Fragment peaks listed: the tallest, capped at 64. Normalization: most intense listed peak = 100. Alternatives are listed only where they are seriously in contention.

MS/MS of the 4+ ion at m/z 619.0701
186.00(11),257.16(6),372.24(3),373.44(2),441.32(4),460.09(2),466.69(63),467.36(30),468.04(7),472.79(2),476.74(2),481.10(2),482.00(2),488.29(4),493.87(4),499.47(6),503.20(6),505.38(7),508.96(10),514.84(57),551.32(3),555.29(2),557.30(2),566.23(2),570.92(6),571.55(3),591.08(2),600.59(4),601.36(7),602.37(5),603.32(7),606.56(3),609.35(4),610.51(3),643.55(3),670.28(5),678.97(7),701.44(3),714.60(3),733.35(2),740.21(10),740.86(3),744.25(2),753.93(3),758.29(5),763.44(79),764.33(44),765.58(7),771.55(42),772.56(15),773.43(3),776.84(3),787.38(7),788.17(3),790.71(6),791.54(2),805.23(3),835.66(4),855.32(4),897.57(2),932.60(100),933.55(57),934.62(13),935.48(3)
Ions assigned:
488.29: y4
601.36: y5
932.60: y8
466.69: y8(2+)
740.21: y20(3+)
763.44: y21(3+)
186.00: b2
257.16: b3
372.24: b4
551.32: b11(2+)
771.55: b15(2+)
514.84: b15(3+)
933.55: y8 isotope
Shortlist:
  NAADDSADKVNKNPTPAYLDLLK, 0.99
Molecular formula: C107H173N29O38
Calculated mass: 2472.2496 Da
Species: Homo sapiens

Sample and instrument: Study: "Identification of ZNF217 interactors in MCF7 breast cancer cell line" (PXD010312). The sample was prepared from Homo sapiens. The study identifies chromatin-bound protein interactors of the transcription factor ZNF217 in the MCF7 breast cancer cell line using RIME (rapid immunoprecipitation mass spectrometry of endogenous proteins). Experimental condition: strain: MCF7; material: cells; treatment: pull-down with anti-ZNF217 antibody (RIME). Digestion: trypsin. Spectra from LTQ Orbitrap, fragmentation method CID. Low-resolution MS/MS; allow 0.5 m/z on fragment masses.